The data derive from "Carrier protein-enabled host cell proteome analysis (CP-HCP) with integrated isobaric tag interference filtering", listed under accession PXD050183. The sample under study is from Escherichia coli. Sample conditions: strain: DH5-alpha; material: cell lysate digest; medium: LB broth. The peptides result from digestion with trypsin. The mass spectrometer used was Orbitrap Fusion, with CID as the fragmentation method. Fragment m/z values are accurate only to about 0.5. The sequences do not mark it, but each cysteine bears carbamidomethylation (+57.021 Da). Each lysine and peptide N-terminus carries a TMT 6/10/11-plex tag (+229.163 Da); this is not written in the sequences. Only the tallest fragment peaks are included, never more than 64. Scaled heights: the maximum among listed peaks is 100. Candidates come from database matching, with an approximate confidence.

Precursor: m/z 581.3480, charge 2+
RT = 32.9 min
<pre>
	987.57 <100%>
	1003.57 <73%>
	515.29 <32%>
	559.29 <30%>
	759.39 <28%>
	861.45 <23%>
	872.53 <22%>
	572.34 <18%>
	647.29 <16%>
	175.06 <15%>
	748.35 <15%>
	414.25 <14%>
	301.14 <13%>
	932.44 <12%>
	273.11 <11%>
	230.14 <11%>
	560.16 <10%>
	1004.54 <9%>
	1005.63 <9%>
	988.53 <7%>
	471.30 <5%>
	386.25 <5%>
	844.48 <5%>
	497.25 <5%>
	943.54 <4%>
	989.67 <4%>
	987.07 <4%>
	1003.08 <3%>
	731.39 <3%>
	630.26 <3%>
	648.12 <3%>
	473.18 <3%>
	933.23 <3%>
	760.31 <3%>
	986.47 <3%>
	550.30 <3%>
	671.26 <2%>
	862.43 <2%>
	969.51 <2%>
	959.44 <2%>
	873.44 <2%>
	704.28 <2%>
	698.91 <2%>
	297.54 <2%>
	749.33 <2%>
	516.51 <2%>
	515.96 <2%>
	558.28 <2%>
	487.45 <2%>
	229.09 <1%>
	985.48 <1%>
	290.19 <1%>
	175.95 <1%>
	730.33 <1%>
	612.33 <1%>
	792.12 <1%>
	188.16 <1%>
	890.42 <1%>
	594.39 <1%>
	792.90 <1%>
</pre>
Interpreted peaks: 175.06 (y1 +R), 550.30 (y4 +FID), 647.29 (y5 +P), 748.35 (y6 +T), 861.45 (y7 +L), 301.14 (b1 +A), 414.25 (b2 +L), 515.29 (b3 +T), 612.33 (b4 +P), 759.39 (b5 +F), 872.53 (b6 +I), 987.57 (b7 +D), 630.26 (y5-NH3), 497.25 (b3-H2O), 969.51 (b7-H2O), 959.44 (a7), 273.11 (y2-NH3 or a1), 572.34 (parent-H2O^2), 648.12 (y5 iso1), 749.33 (y6 iso1), 760.31 (b5 iso1), 862.43 (y7 iso1), 873.44 (b6 iso1), 988.53 (b7 iso1)
Candidates:
1. ALTPFIDR 0.99
Modifications: only the fixed ones | Elemental formula: C51[13C]4H89N12[15N]O14 | Error: +5.0 ppm | Explained intensity: 61% | From protein: Chaperone protein HtpG (htpG, P0A6Z5) | Protein's organism: Escherichia coli